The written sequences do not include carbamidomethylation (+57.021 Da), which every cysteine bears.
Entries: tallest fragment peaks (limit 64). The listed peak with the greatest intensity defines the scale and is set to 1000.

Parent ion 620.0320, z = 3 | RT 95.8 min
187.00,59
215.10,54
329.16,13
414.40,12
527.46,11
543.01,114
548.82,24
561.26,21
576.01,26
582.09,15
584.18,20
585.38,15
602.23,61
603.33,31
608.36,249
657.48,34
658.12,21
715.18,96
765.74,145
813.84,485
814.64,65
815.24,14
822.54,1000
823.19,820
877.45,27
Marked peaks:
187.00 a2
215.10 b2
329.16 b3
543.01 y14-H2O+++ or y14-NH3+++
548.82 y14+++
657.48 y11++
715.18 y12++
765.74 y13++
813.84 y14-H2O++ or y14-NH3++
822.54 y14++
Candidates: {"DVNTDFLLILLKGLQR": 0.90}
Modified residues: none; Monoisotopic mass: 1857.0724 Da; Share of listed intensity explained: 59%; Precursor neutral mass: 1857.074 Da; Order not fixed by the main ion series: D1-V2, F6-R16

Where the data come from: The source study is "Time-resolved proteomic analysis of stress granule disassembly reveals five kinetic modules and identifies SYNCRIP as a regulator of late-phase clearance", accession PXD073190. The specimen is from Homo sapiens. Recorded for this sample: strain: HEK293T; material: stress granule cores (cells); genotype: Halo-FLAG-G3BP1 expression; treatment: sodium arsenite stress then recovery, VL1 UV crosslinking; dose: 300 µM arsenite, 30 min; extract: anti-FLAG immunoprecipitation of G3BP1-proximal proteins. Protease: trypsin. MS2 spectra: CID, acquired on LTQ Orbitrap. Fragment tolerance: 0.5 m/z.